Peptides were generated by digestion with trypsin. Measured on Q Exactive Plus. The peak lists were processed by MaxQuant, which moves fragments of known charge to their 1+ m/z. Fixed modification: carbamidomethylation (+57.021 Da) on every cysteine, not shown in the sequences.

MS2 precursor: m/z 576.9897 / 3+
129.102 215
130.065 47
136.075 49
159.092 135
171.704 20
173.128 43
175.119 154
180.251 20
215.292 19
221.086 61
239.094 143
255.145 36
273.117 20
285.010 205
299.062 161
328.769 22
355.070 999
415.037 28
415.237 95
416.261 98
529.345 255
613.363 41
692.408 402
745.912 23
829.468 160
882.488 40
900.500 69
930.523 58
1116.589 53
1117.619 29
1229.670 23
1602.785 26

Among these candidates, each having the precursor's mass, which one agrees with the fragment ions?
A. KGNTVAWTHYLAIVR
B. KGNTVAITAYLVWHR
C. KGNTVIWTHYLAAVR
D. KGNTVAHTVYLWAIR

KGNTVIWTHYLAAVR, candidate C. Matched ions (b and y): 2 for A, 2 for B, 11 for C and 2 for D.

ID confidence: 0.99
Peak annotations: 136.075 (immonium Y); 159.092 (immonium W); 175.119 (y1); 273.117 (GNT internal); 415.237 (y7^2); 416.261 (y4); 529.345 (y5); 613.363 (b6); 692.408 (y6); 829.468 (y7); 882.488 (b8-H2O); 900.500 (b8); 930.523 (y8); 1116.589 (y9); 1229.670 (y10)